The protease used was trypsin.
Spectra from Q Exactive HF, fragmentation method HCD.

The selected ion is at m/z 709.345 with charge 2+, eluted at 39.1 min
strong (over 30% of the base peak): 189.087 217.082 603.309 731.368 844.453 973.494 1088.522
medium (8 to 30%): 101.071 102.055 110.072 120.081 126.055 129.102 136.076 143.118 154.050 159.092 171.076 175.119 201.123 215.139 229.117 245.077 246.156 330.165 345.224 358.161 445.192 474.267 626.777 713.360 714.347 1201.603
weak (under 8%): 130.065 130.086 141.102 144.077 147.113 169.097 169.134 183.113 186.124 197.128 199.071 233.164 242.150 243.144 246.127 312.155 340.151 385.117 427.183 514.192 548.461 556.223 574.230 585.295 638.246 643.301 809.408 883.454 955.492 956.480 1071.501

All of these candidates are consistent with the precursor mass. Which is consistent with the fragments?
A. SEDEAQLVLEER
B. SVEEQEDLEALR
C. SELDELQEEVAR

Result: C, SELDELQEEVAR. Number of matched b and y ions: 3 for A, 3 for B and 14 for C.

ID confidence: 99%
Fragment ions:
ion	m/z
immonium Q	101.071
immonium E	102.055
y1	175.119
a2	189.087
b2-18	199.071
internal-LD-28	201.123
b2	217.082
internal-LD	229.117
internal-LQ	242.150
internal-DE	245.077
y2	246.156
b3-18	312.155
b3	330.165
internal-ELD-18	340.151
y3	345.224
internal-ELD	358.161
b4-18	427.183
b4	445.192
y4	474.267
b5-18	556.223
b5	574.230
y5-18	585.295
y5	603.309
y6-18	713.360
y6-17	714.347
y6	731.368
y7	844.453
y8-18	955.492
y8	973.494
y9-17	1071.501
y9	1088.522
y10	1201.603